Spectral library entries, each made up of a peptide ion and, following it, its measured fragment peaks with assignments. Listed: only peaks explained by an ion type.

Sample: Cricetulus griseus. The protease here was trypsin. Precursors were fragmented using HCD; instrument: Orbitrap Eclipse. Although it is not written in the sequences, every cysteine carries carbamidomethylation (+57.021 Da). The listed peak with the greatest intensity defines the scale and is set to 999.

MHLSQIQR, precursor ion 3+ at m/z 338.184
101.071  127 "Imm-Q";
104.053  111 "Imm-M";
110.072  204 "Imm-H";
112.087  52 "Imm-R-NH3";
157.109  38 "y1-H2O";
158.093  63 "y1-NH3";
173.129  69 "int. LS-CO";
175.119  447 "y1";
201.124  33 "int. LS";
223.156  53 "int. HL-CO";
241.112  75 "a2";
251.151  130 "int. HL";
269.107  853 "b2";
285.168  84 "y2-H2O";
286.151  449 "y2-NH3";
303.178  999 "y2";
364.181  46 "b3-H2O";
382.191  468 "b3";
416.262  345 "y3";
451.213  135 "b4-H2O";
469.223  109 "b4";
527.295  219 "y4-NH3";
579.273  57 "b5-H2O";
597.282  65 "b5";
614.326  36 "y5-NH3"
Estimated confidence: 0.99

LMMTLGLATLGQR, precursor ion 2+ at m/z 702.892
175.119  999 "y1";
217.137  150 "a2";
245.132  177 "b2";
360.200  69 "y3";
459.210  62 "b4-H2O";
473.283  75 "y4";
477.222  63 "b4";
574.332  112 "y5";
645.369  253 "y6";
758.453  105 "y7";
815.475  602 "y8";
928.559  182 "y9";
1029.607  206 "y10";
1160.646  200 "y11"
Estimated confidence: 0.99